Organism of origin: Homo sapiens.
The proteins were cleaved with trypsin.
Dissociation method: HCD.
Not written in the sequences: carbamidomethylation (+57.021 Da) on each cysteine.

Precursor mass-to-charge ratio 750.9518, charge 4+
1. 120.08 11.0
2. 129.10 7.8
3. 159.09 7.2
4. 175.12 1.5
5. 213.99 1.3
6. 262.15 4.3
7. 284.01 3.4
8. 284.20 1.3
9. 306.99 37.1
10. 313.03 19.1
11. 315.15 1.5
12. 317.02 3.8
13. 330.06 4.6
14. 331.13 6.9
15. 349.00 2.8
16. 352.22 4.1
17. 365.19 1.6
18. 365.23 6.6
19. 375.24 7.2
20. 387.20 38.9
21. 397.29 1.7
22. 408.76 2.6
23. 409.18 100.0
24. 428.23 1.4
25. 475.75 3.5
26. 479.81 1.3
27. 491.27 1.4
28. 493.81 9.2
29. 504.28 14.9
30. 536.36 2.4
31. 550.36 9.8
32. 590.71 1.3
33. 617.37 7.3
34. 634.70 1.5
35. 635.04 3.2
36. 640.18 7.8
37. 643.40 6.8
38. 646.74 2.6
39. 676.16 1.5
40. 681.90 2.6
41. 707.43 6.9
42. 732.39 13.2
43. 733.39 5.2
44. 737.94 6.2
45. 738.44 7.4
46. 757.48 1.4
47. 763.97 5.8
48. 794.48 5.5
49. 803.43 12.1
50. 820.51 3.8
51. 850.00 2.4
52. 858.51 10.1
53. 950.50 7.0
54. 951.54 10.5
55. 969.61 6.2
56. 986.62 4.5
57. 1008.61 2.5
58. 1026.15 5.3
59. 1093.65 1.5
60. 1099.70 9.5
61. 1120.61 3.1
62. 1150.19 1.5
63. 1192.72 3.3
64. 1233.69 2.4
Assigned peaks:
mz,ion
175.12,y1
262.15,y2
375.24,y3
504.28,y4
617.37,y5
732.39,y6
803.43,y7
950.50,y8
475.75,y8++
1120.61,y10
1233.69,y11
737.94,y13++
794.48,y14++
858.51,y15++
951.54,y16++
634.70,y16+++
491.27,b5
352.22,b7++
408.76,b8++
986.62,b10
493.81,b10++
1099.70,b11
550.36,b11++
643.40,b12++
707.43,b13++
763.97,b14++
820.51,b15++
969.61,b18++
646.74,b18+++
1026.15,b19++
1192.72,b22++
850.00,y15-NH3++
284.20,internal-LGL
315.15,internal-WQ
428.23,internal-LWQ
120.08,imm(F)
159.09,imm(W)
635.04,y16+++ isotope
738.44,y13++ isotope
ID: AGKPHLVLGLLWQIIKIGLFADIELSR (99%)
Mods: none; Chemical formula: C143H234N36O34; Mass error: +3.1 ppm; Intensity explained: 46%; Cleavages seen: 20 of 26; Species: Homo sapiens; Stretches of unproven order: A1-H5, L6-V7, G9-L10